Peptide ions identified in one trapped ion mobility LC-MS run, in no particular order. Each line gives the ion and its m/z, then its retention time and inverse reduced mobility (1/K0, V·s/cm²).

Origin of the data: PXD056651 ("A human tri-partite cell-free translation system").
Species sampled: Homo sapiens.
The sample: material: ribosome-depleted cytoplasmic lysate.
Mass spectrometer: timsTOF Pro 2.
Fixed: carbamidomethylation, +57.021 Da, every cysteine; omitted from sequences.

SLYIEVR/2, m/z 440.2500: 52.1 min, 1/K0 0.808
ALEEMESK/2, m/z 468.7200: 19.6 min, 1/K0 0.787
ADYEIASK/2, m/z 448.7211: 21.9 min, 1/K0 0.769
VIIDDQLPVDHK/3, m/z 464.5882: 54.2 min, 1/K0 0.780
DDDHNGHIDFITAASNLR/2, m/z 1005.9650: 67.5 min, 1/K0 1.143
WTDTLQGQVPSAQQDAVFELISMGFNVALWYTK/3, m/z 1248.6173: 106.7 min, 1/K0 1.173
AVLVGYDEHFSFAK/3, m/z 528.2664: 69.5 min, 1/K0 0.845
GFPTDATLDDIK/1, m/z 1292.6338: 67.4 min, 1/K0 1.557
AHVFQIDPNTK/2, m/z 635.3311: 38.6 min, 1/K0 0.916
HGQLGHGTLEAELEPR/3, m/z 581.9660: 40.4 min, 1/K0 0.868
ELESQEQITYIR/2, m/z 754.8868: 53.8 min, 1/K0 1.000
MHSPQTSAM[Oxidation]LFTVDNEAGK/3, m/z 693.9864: 52.5 min, 1/K0 0.938
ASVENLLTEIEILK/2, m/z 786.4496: 104.6 min, 1/K0 1.071
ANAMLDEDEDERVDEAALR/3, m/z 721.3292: 53.9 min, 1/K0 0.905
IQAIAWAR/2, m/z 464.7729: 54.8 min, 1/K0 0.815
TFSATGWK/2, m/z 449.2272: 41.6 min, 1/K0 0.764
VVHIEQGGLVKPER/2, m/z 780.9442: 33.2 min, 1/K0 1.046
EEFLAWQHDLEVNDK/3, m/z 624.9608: 74.0 min, 1/K0 0.823
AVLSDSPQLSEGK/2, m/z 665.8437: 41.5 min, 1/K0 0.939
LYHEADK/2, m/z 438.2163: 8.9 min, 1/K0 0.784
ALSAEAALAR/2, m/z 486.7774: 41.3 min, 1/K0 0.819
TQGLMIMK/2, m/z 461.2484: 50.6 min, 1/K0 0.803
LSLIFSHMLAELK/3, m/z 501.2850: 99.7 min, 1/K0 0.781